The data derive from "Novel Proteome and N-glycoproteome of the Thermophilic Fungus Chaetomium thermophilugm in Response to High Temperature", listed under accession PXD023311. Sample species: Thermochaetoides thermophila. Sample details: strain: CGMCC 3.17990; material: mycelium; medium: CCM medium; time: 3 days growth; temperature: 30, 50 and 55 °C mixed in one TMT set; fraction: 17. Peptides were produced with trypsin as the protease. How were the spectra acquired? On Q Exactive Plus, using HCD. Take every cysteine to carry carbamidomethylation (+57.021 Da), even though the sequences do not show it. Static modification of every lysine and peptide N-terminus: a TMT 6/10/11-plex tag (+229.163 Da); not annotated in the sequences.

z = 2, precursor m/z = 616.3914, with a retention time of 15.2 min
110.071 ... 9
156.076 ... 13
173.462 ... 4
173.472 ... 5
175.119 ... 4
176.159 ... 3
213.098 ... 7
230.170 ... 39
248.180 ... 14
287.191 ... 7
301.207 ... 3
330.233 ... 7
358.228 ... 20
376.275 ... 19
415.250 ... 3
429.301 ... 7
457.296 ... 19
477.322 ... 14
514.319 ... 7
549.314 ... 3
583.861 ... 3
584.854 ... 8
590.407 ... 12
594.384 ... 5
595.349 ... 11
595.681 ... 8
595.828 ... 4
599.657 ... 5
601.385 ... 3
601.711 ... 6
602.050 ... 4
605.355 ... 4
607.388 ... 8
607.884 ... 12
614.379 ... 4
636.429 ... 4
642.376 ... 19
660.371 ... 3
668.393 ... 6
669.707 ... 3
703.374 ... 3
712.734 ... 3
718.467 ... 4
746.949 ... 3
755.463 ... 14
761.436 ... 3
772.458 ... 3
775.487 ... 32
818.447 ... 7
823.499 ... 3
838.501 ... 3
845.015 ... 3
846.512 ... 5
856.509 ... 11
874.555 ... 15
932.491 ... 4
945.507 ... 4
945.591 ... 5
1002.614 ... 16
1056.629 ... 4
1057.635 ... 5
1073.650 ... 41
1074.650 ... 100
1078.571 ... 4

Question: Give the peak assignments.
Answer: [(230.170, "tag ion"), (287.191, "b1"), (330.233, "a2"), (358.228, "b2"), (376.275, "y1"), (429.301, "a3"), (457.296, "b3"), (477.322, "y2"), (514.319, "b4"), (590.407, "y3"), (607.388, "parent-H2O(2+)"), (607.884, "parent-NH3(2+)"), (614.379, "a5"), (642.376, "b5"), (718.467, "y4"), (755.463, "b6"), (775.487, "y5"), (838.501, "b7-H2O"), (856.509, "b7"), (874.555, "y6"), (945.591, "y7")]

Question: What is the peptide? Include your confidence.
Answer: {"GAVGQLTK": 0.99}

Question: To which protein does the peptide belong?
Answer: 2-deoxy-D-gluconate 3-dehydrogenase-like protein (CTHT_0011470, G0S0W4, Chaetomium thermophilum), residues 175 to 182.